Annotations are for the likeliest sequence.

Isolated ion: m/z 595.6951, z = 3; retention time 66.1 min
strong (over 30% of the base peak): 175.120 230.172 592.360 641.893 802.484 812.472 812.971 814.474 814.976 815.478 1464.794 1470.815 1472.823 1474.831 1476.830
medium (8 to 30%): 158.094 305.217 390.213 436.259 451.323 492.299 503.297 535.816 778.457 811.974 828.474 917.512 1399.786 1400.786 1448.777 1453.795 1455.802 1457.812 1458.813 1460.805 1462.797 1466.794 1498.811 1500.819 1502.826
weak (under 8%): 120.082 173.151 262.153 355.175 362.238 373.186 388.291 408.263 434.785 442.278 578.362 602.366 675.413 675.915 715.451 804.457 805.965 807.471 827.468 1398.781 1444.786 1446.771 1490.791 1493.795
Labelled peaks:
- y1-17, 158.094
- y1, 175.120
- y2, 262.153
- whole tag, 305.217
- y3-17, 373.186
- y3, 390.213
- a1, 408.263
- b2^2+, 434.785
- b1, 436.259
- b3^2+, 492.299
- y4, 503.297
- b4^2+, 535.816
- b5^2+, 592.360
- y5, 602.366
- b6^2+, 641.893
- y9^2+, 675.413
- y9^2+ M+1, 675.915
- y6, 715.451
- y7, 802.484
- y8, 917.512
What it could be:
* [+304.2071]-MK[+304.2071]DSLVLQSR (confidence 99%)
Matched intensity: 27%; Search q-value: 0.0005; Measured neutral mass: 1784.063 Da; Residues the ladder does not order: none

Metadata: The sample material stems from Mus musculus. Conditions of this sample: run type: fraction series; material: neocortex; fraction: basic pH fraction 20. Digested with trypsin. Note that the data were acquired on Orbitrap Exploris 480 with HCD fragmentation.